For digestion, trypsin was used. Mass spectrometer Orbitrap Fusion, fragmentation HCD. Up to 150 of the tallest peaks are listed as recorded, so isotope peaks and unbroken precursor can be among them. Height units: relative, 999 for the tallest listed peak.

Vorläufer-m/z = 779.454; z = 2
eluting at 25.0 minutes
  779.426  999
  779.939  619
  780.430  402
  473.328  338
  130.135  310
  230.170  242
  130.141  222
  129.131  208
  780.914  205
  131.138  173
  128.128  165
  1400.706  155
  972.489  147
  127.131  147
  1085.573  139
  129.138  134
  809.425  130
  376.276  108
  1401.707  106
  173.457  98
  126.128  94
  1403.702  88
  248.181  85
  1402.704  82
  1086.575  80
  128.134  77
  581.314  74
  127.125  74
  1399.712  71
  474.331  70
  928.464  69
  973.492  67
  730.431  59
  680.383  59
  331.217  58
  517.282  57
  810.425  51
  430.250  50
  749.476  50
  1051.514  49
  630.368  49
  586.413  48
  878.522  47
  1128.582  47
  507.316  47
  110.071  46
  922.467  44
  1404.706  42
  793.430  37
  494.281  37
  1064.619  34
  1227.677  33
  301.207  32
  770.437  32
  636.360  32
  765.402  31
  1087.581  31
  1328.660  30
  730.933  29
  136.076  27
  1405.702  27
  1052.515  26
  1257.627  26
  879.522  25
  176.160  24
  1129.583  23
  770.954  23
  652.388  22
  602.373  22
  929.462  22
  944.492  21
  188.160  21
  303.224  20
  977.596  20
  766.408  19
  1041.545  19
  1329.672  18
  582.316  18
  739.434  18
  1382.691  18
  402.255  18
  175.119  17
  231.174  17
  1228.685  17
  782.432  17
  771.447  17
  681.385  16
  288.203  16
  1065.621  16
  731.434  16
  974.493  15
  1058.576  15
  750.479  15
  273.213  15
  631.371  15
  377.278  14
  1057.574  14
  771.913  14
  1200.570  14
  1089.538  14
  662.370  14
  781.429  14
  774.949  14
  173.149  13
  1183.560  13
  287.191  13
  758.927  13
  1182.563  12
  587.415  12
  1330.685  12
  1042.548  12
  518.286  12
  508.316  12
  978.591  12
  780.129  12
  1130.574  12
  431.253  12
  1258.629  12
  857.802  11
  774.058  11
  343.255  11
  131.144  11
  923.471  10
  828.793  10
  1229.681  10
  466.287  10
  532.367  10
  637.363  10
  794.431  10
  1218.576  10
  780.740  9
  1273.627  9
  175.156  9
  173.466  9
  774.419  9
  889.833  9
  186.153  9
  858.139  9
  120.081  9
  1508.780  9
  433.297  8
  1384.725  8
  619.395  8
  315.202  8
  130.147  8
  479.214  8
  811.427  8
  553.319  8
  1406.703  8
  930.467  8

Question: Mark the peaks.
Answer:
126.128 reporter ion
127.125 reporter ion
127.131 reporter ion
128.128 reporter ion
128.134 reporter ion
129.131 reporter ion
129.138 reporter ion
130.135 reporter ion
130.141 reporter ion
130.147 reporter ion
131.138 reporter ion
131.144 reporter ion
136.076 imm Y
230.170 intact tag
231.174 intact tag 13C
303.224 a1
331.217 b1
376.276 y1
377.278 y1 13C
466.287 a2
473.328 y2
474.331 y2 13C
479.214 int(YSVE)
494.281 b2
553.319 a3
581.314 b3
582.316 b3 13C
586.413 y3
587.415 y3 13C
652.388 a4
662.370 b4-H2O
680.383 b4
681.385 b4 13C
749.476 y4
750.479 y4 13C
781.429 a5
809.425 b5
810.425 b5 13C
811.427 b5 13C2
878.522 y5
879.522 y5 13C
944.492 a6
972.489 b6
973.492 b6 13C
974.493 b6 13C2
977.596 y6
978.591 y6 13C
1057.574 a7
1058.576 a7 13C
1064.619 y7
1065.621 y7 13C
1085.573 b7
1086.575 b7 13C
1087.581 b7 13C2
1227.677 y8
1228.685 y8 13C
1229.681 y8 13C2

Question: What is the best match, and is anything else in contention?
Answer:
- [TMT6plex]-TYSVEYLPK[TMT6plex], near certain, 99%
Likely also present: [TMT6plex]-AESIYEEMK[TMT6plex] (2+, m/z 779.42): b2 430.250, y2 507.316, b3 517.282, b4 630.368, y3 636.360, y4 765.402, b5 793.430, b6 922.467, y5 928.464, y6 1041.545, b7 1051.514, y7 1128.582, b8 1182.563, y8 1257.627